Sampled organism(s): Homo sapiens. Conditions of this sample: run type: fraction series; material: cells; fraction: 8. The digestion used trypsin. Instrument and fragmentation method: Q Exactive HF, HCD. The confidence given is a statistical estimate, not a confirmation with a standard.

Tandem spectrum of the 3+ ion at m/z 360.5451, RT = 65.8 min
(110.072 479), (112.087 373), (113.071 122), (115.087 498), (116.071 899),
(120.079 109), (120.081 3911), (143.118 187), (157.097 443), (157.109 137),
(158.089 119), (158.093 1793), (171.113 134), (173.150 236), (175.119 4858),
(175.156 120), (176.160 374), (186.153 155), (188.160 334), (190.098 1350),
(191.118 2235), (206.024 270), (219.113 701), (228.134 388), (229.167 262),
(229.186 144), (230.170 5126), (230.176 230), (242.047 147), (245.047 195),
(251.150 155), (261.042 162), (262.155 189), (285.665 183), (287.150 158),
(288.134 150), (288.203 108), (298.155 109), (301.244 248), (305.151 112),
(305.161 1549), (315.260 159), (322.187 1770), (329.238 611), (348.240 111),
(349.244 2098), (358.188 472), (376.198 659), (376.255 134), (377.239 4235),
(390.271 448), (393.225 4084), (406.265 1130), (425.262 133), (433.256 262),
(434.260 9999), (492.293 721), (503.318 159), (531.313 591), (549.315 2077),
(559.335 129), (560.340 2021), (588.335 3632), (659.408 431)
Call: [+229.1629]-FGPGVAFR - 99%
Formula: C49[13C]4H79N12[15N]O11; Monoisotopic mass: 1078.6127 Da; Error: +0.8 ppm; Share of listed intensity explained: 84%; From protein: Keratin, type I cytoskeletal 19 (KRT19, P08727); Position in protein: 25-32; Precursor neutral mass: 1078.613 Da
Peak annotations: 434.260 b2; 230.170 tag ion; 175.119 y1; 377.239 b1; 393.225 y3; 120.081 immonium F; 588.335 b4; 191.118 internal AF-CO; 349.244 a1; 549.315 y5; 560.340 a4; 158.093 y1-NH3; 322.187 y2; 305.161 y2-NH3; 406.265 a2; 492.293 y4; 219.113 internal AF; 376.198 y3-NH3; 531.313 b3; 157.097 internal GV; 228.134 internal GVA; 112.087 immonium R-NH3; 143.118 internal VA-CO; 503.318 a3; 157.109 y1-H2O; 171.113 internal VA